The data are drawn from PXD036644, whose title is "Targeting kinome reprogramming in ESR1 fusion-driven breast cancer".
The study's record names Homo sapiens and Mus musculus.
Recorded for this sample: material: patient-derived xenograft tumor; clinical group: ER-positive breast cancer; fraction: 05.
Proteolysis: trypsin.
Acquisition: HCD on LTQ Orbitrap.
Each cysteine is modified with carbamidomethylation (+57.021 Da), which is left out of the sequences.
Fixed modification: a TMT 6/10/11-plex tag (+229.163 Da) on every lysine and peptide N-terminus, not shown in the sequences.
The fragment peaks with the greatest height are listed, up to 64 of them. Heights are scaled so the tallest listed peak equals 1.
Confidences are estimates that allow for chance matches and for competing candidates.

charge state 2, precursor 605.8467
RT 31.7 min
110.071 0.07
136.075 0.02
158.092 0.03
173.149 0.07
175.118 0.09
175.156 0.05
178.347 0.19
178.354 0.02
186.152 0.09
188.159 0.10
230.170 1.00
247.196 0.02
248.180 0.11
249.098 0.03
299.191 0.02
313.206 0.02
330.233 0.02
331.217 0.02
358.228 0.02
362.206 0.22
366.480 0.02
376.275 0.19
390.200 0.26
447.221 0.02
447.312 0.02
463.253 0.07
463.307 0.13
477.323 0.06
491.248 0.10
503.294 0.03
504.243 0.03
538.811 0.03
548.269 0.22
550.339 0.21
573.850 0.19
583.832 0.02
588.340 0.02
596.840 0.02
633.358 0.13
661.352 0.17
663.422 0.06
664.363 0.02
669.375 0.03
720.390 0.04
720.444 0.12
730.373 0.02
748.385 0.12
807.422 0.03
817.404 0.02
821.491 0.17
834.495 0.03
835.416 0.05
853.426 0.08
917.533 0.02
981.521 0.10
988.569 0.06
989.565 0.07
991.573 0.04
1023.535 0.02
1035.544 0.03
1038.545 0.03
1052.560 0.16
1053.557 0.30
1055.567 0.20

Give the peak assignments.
{"y1 +K": 376.28, "y2 +S": 463.31, "y3 +S": 550.34, "y4 +L": 663.42, "y5 +G": 720.44, "y6 +T": 821.49, "b1 +C": 390.20, "b2 +T": 491.25, "b3 +G": 548.27, "b4 +L": 661.35, "b5 +S": 748.39, "b6 +S": 835.42, "b5-H2O": 730.37, "b6-H2O": 817.40, "a1": 362.21, "a2": 463.25, "a4": 633.36, "a5": 720.39, "a6": 807.42, "precursor-H2O++": 596.84, "tag ion": 230.17}

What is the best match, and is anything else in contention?
CTGLSSK (firm)

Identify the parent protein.
Tyrosine-protein phosphatase non-receptor type 2 (PTPN2, P17706, Homo sapiens), residues 330 to 336.